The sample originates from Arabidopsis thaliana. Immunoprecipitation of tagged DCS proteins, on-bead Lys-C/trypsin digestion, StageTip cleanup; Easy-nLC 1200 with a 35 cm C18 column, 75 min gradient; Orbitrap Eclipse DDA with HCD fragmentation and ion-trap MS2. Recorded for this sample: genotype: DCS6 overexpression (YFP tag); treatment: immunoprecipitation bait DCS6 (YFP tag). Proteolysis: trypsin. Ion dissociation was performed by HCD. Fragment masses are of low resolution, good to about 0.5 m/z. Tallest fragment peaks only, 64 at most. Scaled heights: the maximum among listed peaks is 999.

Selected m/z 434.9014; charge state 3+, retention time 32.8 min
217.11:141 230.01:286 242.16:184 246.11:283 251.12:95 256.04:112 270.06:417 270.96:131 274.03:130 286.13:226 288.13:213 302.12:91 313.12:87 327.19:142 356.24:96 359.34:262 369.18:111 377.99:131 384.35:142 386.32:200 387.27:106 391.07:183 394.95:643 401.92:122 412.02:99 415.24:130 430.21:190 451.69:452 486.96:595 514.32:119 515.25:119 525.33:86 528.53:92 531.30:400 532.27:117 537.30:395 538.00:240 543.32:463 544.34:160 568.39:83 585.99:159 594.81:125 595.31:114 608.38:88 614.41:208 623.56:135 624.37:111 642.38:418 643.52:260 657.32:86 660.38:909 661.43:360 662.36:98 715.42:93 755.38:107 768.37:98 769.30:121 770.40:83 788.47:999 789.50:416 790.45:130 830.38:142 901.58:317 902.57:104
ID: GGDTAIKEGDLVK
Match probability: 0.99
Mods: none | Formula: C55H95N15O21 | Calculated monoisotopic mass: 1301.6827 Da | Precursor error: -0.2 ppm | Backbone bonds with an ion: 11 of 12 | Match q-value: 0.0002 | Observed mass: 1301.682 Da | Specificity: one end was not made by the enzyme | Residues whose order the peaks leave open: V12-K13
Matched peaks:
ion	m/z
b3	230.01
y2	246.11
b4-H2O or b7-H2O++	313.12
y3	359.34
y7++	394.95
b9++	415.24
y8++	451.69
y9++	486.96
y5-NH3	514.32
y5	531.30
y5 isotope	532.27
y10++	537.30
y11++	594.81
y12++	623.56
y6	660.38
y6 isotope	661.43
y7	788.47
y7 isotope	789.50
y8	901.58
y8 isotope	902.57